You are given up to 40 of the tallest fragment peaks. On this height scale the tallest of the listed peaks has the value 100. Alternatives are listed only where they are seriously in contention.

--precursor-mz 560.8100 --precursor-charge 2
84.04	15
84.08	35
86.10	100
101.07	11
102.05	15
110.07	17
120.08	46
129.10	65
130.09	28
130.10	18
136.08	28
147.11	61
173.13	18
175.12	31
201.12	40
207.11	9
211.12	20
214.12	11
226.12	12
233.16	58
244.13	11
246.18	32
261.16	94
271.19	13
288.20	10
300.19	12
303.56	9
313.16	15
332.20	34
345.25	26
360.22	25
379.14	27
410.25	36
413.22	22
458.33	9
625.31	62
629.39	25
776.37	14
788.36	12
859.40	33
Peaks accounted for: 147.11 -> y1+ +K; 246.18 -> y2+ +V; 345.25 -> y3+ +V; 458.33 -> y4+ +I; 629.39 -> y6+ +GN; 379.14 -> b3+ +ARC[Trioxidation]; 776.37 -> b7+; 129.10 -> y1-H2O+; 130.09 -> y1-NH3+; 211.12 -> b2-NH3+; 84.08 -> imm(K-NH3); 86.10 -> imm(L/I)
Potential peptides:
  ARC[Trioxidation]LGNIVVK | 0.90
PTMs: trioxidation on C3
Error: -1.4 ppm
Share of listed intensity explained: 38%
Measured neutral mass: 1119.605 Da
Order not fixed by the main ion series: A1-C3, G5-N6

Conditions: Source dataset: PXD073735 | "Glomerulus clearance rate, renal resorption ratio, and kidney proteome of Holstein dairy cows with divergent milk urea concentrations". Sample organism: Bos taurus. Enzyme used for proteolysis: trypsin. Spectrometer: Q Exactive HF.